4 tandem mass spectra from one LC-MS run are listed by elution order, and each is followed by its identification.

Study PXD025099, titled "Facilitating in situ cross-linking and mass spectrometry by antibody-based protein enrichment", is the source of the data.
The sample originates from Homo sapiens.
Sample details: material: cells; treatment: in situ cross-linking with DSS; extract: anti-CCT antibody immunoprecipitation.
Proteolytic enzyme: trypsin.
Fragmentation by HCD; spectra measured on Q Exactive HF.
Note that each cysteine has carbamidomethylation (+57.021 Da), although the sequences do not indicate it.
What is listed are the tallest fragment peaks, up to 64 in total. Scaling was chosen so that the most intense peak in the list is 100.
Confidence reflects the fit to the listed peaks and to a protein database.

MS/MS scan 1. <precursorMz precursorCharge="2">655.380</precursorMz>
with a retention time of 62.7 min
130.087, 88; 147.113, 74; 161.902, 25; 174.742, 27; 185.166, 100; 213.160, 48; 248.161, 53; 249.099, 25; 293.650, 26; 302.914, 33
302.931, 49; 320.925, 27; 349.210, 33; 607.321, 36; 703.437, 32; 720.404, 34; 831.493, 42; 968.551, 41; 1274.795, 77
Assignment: VLEHQLLQTTK - 99%
Calculated monoisotopic mass: 1308.7402 Da; Matched intensity: 67%
Fragment matches: y(1)-NH3 = 130.087 | y(1) = 147.113 | a(2) = 185.166 | b(2) = 213.160 | y(2) = 248.161 | y(3) = 349.210 | b(5) = 607.321 | y(6) = 703.437 | b(6) = 720.404 | y(7) = 831.493 | y(8) = 968.551

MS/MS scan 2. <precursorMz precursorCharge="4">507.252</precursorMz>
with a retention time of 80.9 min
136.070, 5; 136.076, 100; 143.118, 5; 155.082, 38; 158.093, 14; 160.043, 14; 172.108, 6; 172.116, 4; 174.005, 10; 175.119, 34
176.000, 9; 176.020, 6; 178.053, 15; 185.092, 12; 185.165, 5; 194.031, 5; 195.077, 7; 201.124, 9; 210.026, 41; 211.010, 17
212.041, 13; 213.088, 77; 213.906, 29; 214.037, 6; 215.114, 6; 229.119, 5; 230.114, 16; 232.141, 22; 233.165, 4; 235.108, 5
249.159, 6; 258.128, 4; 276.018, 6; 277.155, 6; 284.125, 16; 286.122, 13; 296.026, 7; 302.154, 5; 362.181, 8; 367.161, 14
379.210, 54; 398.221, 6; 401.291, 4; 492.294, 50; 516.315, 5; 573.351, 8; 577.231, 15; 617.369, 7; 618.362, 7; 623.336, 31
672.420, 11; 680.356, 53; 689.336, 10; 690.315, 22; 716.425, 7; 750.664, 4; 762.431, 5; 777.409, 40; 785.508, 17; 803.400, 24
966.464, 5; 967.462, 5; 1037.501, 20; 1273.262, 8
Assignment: HACHALLYAPDPGMLFGR - 99%
Calculated monoisotopic mass: 2024.9713 Da; Matched intensity: 67%
Fragment matches: Y immonium = 136.076 | internal-PG = 155.082 | y(1)-NH3 = 158.093 | y(1) = 175.119 | internal-PD-CO = 185.092 | internal-PD = 213.088 | y(2)-NH3 = 215.114 | y(2) = 232.141 | internal-YA = 235.108 | internal-LY-CO = 249.159 | internal-LY = 277.155 | internal-APD = 284.125 | internal-PGM = 286.122 | internal-GML = 302.154 | y(3)-NH3 = 362.181 | internal-PDPG = 367.161 | y(3) = 379.210 | y(4) = 492.294 | b(5) = 577.231 | y(5) = 623.336 | y(6) = 680.356 | b(6) = 690.315 | y(7) = 777.409 | b(7) = 803.400 | b(8) = 966.464 | b(8) 13C = 967.462 | b(9) = 1037.501

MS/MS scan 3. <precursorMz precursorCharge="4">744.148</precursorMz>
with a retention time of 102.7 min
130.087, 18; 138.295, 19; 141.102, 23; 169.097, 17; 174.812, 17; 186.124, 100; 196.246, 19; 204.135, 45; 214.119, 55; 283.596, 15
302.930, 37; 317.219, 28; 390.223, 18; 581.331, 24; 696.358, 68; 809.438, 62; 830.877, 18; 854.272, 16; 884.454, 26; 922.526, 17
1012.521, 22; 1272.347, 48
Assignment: NVGLDIEAEVPAVKDMLEAGILDTYLGK - 90%
Calculated monoisotopic mass: 2972.5416 Da; Matched intensity: 64%
Fragment matches: y(1)-NH3 = 130.087 | internal-PA-CO = 141.102 | internal-PA = 169.097 | a(2) = 186.124 | y(2) = 204.135 | b(2) = 214.119 | y(3) = 317.219 | y(5) = 581.331 | y(6) = 696.358 | y(7) = 809.438 | y(8) = 922.526

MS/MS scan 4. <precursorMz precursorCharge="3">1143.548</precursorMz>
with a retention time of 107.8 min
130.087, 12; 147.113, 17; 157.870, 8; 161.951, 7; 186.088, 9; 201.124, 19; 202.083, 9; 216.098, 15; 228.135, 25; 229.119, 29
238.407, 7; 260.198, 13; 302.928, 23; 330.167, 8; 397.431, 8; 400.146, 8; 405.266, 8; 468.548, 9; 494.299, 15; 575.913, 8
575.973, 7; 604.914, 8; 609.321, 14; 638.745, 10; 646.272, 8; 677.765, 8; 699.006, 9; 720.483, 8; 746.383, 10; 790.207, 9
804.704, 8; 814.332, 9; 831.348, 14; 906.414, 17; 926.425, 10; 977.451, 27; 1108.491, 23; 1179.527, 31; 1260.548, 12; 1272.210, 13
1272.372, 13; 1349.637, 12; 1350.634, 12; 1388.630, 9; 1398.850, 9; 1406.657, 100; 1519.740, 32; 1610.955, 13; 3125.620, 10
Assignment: LDTNSDGQLDFSEFLNLIGGLAMACHDSFLK - 99%
Calculated monoisotopic mass: 3427.6064 Da; Matched intensity: 68%
Fragment matches: y(1)-NH3 = 130.087 | y(1) = 147.113 | internal-GQ = 186.088 | a(2) = 201.124 | internal-NS = 202.083 | internal-TN = 216.098 | internal-LN = 228.135 | b(2) = 229.119 | y(2) = 260.198 | b(3) = 330.167 | y(4) = 494.299 | y(5) = 609.321 | b(6) = 646.272 | y(6) = 746.383 | b(8)-NH3 = 814.332 | b(8) = 831.348 | y(7) = 906.414 | b(9)-H2O = 926.425 | y(8) = 977.451 | y(9) = 1108.491 | y(10) = 1179.527 | y(12) = 1349.637 | y(12) 13C = 1350.634 | y(13) = 1406.657 | y(14) = 1519.740